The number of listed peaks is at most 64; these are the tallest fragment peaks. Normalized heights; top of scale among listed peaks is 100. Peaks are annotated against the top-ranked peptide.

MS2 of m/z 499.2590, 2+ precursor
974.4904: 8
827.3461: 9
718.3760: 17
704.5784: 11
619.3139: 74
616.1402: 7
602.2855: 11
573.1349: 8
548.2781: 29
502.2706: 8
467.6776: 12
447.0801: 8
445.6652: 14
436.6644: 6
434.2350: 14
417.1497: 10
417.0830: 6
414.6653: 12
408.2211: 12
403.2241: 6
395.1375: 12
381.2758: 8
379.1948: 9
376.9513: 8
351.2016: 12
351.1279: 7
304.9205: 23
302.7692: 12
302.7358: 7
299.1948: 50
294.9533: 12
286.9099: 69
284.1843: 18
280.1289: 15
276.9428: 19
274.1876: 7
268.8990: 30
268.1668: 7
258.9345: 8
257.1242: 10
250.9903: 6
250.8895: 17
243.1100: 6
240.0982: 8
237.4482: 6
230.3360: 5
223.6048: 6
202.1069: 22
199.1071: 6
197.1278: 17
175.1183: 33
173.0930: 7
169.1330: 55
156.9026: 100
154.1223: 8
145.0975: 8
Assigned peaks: 175.1183 = y1 +R, 434.2350 = y4 +TGT, 548.2781 = y5 +N, 619.3139 = y6 +A, 718.3760 = y7 +V, 408.2211 = y8²⁺ +P, 280.1289 = b3 +[Gln->pyro-Glu]-QAP, 379.1948 = b4 +V, 602.2855 = y6-NH3, 351.2016 = a4, 268.1668 = internal APV
Shortlist:
1. [Gln->pyro-Glu]-QAPVANTGTR (99%)
PTMs: cyclisation to pyroglutamate on the N-terminus | Molecular formula: C41H68N14O15 | Calculated mass: 996.4989 Da | Precursor error: +4.6 ppm | Protein: Uncharacterized protein (CHLRE_14g626634v5, A0A2K3CYD6) | Protein's organism: Chlamydomonas reinhardtii

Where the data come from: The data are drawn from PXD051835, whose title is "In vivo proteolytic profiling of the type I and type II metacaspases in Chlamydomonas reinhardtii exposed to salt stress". Sample species: Chlamydomonas reinhardtii. Sample details: material: cells; extract: N-terminal peptides enriched by strong cation exchange; mix: wild type (light label) and metacaspase mutant (heavy label). Peptides were produced with trypsin as the protease. Data were collected with HCD fragmentation on Q Exactive HF.